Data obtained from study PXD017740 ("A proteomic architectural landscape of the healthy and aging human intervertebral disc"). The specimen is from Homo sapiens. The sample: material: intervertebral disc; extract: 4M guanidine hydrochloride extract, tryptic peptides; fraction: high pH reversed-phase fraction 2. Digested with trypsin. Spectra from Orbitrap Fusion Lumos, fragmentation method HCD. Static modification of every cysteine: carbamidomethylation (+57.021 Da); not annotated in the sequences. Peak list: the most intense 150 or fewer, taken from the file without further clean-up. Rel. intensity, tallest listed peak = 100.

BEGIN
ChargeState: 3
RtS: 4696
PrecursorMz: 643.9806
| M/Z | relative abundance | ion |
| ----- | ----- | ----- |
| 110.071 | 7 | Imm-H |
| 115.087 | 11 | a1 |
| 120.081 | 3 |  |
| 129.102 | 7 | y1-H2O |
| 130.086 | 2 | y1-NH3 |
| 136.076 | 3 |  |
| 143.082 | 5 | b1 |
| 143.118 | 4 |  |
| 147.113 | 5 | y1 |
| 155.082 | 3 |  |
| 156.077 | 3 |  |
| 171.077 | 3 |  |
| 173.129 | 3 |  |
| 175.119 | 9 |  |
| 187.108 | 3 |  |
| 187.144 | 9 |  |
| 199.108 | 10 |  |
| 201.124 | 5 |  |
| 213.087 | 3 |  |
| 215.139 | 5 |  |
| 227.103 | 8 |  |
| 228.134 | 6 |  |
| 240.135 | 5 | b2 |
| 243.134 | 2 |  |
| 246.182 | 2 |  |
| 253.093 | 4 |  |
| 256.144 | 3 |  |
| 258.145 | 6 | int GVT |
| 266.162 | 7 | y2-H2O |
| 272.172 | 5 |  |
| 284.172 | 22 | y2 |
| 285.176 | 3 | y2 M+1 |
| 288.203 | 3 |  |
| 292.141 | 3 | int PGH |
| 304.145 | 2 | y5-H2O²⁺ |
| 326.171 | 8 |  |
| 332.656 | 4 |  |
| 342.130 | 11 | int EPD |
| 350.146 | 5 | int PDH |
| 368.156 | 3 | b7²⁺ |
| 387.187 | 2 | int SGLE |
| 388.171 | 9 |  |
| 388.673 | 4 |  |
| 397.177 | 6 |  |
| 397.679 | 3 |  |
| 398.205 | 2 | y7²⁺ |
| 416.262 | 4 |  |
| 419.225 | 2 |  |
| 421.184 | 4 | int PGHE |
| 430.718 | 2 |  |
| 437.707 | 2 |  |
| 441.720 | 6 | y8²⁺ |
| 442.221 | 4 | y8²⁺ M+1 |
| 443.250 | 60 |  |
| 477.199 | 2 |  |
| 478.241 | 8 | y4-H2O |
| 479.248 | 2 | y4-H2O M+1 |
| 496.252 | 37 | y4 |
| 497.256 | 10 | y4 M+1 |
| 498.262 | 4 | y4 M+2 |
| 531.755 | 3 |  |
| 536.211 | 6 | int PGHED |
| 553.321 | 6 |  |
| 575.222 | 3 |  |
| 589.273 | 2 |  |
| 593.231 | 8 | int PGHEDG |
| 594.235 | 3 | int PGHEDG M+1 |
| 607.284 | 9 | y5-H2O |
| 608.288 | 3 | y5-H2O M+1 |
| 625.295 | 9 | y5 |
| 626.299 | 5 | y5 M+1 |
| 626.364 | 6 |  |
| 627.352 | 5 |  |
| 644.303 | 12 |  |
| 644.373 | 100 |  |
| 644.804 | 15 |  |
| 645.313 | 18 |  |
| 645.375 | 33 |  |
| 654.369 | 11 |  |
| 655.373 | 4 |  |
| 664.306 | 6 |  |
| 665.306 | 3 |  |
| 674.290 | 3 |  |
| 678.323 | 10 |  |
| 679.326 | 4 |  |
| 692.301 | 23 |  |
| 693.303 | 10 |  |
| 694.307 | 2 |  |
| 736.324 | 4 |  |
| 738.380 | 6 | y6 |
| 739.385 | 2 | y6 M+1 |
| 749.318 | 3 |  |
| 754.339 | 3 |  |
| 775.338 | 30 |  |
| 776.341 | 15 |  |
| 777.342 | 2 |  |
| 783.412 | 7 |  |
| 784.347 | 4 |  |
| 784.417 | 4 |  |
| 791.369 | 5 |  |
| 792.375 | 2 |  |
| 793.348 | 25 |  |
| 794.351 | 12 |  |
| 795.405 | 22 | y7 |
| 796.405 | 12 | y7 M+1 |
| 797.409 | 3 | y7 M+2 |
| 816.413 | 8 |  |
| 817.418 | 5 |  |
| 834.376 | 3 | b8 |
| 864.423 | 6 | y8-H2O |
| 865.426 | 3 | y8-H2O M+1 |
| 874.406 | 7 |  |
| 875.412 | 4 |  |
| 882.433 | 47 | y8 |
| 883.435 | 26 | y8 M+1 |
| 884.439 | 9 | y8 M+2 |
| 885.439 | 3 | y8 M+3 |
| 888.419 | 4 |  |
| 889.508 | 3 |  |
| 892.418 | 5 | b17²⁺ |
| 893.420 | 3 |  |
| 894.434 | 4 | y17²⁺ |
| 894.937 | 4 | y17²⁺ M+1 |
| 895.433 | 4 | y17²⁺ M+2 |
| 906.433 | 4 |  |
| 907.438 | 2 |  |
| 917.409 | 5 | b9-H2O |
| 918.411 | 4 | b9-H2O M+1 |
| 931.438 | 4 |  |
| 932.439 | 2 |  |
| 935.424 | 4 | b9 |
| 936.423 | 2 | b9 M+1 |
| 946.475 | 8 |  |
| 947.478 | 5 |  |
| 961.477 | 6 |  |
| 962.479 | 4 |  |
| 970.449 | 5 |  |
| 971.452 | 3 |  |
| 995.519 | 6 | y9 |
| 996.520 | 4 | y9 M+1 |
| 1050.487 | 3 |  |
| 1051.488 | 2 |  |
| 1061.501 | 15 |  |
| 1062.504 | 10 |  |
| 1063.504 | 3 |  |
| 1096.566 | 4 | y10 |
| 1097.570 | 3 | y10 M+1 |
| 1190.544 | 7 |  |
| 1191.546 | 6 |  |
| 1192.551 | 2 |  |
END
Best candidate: (+43.01)-VPGHEDGVTISGLEPDHK
Assignment confidence: high
Not ruled out: none in contention
Calculated mass: 1928.9228 Da
Share of listed intensity explained: 36%
Bonds covered: 12 of 17
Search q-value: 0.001
Observed mass: 1928.920 Da